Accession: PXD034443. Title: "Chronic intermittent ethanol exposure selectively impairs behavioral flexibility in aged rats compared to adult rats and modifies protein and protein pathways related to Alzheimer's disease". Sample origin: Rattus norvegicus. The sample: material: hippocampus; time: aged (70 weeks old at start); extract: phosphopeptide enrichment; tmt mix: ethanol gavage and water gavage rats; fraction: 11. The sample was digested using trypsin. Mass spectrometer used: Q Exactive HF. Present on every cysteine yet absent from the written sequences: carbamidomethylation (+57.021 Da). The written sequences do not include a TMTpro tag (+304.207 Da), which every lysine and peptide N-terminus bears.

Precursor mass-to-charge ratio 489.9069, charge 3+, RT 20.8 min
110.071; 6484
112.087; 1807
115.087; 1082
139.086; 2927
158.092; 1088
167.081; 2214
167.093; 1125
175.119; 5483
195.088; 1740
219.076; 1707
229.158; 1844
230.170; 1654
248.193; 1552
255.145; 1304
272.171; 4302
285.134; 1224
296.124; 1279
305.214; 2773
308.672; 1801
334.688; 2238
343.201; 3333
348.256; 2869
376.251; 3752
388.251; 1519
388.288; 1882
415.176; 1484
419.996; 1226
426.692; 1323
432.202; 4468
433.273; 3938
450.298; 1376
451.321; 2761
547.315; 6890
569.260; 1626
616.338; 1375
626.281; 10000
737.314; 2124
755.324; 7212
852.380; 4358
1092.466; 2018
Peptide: AGNS(-18.01)PEGHCPR, 90%
PTMs: dehydration on S4
Monoisotopic mass: 1466.7009 Da
Precursor mass error: -1.4 ppm
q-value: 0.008
Species: Rattus norvegicus
Observed mass: 1466.699 Da
Order not shown by the fragments: none
Assignments: immonium H = 110.071, immonium R-NH3 = 112.087, internal S(-18.01)P-CO = 139.086, y1-NH3 = 158.092, internal S(-18.01)P = 167.081, internal GH-CO = 167.093, y1 = 175.119, internal GH = 195.088, y2-NH3 = 255.145, y2 = 272.171, y4^2 = 285.134, internal S(-18.01)PE = 296.124, cleaved tag = 305.214, a1 = 348.256, b1 = 376.251, y3-NH3 = 415.176, y7^2 = 426.692, y3 = 432.202, b2 = 433.273, b3 = 547.315, y4 = 569.260, b4 = 616.338, y5 = 626.281, y6-H2O = 737.314, y6 = 755.324, y7 = 852.380, y10 = 1092.466